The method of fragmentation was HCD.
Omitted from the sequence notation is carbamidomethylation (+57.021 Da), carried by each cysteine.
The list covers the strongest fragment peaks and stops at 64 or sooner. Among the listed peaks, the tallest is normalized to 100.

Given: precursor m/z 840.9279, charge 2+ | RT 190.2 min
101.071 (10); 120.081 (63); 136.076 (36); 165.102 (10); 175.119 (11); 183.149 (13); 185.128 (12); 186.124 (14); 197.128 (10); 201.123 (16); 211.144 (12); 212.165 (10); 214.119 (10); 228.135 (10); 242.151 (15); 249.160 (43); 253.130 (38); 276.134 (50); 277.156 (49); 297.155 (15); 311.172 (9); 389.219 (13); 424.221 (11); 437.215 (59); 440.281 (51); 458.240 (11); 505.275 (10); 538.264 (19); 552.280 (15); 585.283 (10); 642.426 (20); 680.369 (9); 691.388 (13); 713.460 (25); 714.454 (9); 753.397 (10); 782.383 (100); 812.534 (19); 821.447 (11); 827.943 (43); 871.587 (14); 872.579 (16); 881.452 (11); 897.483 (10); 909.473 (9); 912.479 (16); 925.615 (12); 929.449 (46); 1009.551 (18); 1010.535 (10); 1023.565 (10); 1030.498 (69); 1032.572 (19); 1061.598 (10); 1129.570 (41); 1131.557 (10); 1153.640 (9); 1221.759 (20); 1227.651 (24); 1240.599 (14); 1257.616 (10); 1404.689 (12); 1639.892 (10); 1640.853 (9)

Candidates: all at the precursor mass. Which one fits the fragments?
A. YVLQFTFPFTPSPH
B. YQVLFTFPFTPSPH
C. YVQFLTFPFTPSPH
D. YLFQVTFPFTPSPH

D

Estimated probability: 0.99
Peaks accounted for:
101.071,imm. Q
120.081,imm. F
136.076,imm. Y
201.123,internal-VT
228.135,internal-QV
249.160,a2+
253.130,y2+
276.134,internal-FQ
277.156,b2+
389.219,internal-LFQ
424.221,b3+
437.215,y4+
538.264,y5+
552.280,b4+
782.383,y7+
881.452,b7-H2O+
929.449,y8+
1030.498,y9+
1129.570,y10+
1240.599,y11-NH3+
1257.616,y11+
1404.689,y12+